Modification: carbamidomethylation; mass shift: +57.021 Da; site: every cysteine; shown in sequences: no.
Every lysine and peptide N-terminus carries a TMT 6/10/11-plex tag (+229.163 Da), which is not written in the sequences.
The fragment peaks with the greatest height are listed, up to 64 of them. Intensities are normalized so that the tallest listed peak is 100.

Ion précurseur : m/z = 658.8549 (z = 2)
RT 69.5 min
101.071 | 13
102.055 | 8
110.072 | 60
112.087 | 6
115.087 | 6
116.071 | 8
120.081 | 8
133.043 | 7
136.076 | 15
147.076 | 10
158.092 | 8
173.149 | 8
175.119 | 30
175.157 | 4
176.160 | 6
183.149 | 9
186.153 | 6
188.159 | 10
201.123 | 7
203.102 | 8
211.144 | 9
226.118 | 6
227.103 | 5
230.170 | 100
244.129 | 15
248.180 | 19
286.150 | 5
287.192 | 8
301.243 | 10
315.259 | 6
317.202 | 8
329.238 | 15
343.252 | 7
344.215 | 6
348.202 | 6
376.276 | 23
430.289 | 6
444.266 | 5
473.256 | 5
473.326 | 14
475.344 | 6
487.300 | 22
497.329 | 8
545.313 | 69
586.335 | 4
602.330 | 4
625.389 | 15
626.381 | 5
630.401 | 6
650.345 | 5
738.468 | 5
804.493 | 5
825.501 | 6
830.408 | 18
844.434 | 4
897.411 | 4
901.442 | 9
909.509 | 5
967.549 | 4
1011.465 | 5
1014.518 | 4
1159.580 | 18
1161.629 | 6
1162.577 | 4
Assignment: NELEDALQR, 99%
Formula: C52[13C]4H94N15[15N]O20; Precursor mass error: +1.3 ppm; Matched intensity: 33%; Backbone bonds with an ion: 8 of 8; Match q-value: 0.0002
Annotation: 230.170 -> tag ion, 175.119 -> y1, 487.300 -> y4, 830.408 -> b5, 101.071 -> imm(Q), 901.442 -> b6, 158.092 -> y1-NH3, 102.055 -> imm(E), 112.087 -> imm(R-NH3), 344.215 -> b1, 473.256 -> b2, 650.345 -> precursor-NH3++, 286.150 -> y2-NH3, 1014.518 -> b7, 586.335 -> b3, 602.330 -> y5

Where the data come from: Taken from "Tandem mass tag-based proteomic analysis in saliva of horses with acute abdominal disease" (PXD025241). Species sampled: Equus caballus. Conditions of this sample: material: saliva; mixed conditions: acute abdominal disease and healthy horses with pooled internal standard. The peptides result from digestion with trypsin. MS instrument: Q Exactive Plus.